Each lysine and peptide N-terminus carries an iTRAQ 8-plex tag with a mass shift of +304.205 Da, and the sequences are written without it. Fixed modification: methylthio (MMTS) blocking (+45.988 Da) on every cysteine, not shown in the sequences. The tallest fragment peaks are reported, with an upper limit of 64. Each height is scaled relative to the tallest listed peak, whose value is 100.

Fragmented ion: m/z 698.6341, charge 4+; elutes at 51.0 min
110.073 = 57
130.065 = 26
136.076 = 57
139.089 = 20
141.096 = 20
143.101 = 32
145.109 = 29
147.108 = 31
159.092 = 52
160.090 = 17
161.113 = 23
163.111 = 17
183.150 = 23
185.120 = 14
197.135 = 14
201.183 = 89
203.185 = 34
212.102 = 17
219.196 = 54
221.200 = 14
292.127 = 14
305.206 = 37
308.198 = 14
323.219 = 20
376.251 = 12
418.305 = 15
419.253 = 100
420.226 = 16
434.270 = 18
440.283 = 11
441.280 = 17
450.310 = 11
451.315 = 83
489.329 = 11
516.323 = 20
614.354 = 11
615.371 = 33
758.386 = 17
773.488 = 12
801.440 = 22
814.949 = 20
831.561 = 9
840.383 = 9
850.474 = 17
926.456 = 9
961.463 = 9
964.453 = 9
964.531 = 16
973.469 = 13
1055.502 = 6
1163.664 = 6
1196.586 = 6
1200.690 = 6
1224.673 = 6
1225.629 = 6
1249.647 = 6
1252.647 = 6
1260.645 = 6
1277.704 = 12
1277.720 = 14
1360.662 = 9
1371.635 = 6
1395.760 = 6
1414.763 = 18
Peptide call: NPVWYQALTHGLNEEQRK
Confidence: secure
Chemical formula: C111[13C]14H195N35[15N]2O35
Monoisotopic mass: 2790.5027 Da
Error: +1.7 ppm
Matched intensity: 29%
Bonds covered: 7 of 17
Protein match: Importin-7 (IPO7, O95373)
Residues: 973-990
Species: Homo sapiens
Neutral mass: 2790.507 Da
Order not fixed by the main ion series: P2-V3, W4-Q6, L8-T9, G11-R17
Labelled peaks: 136.08 = immonium Y, 159.09 = immonium W, 419.25 = b1, 451.32 = y1, 615.37 = b3, 814.95 = y11^2+, 850.47 = y12^2+, 1277.70 = y8, 1414.76 = y9

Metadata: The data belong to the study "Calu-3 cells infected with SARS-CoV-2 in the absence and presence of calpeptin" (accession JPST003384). Origin (species): Homo sapiens. Conditions of this sample: strain: Calu-3; material: cells. The protease used was trypsin. Acquired on TripleTOF 5600.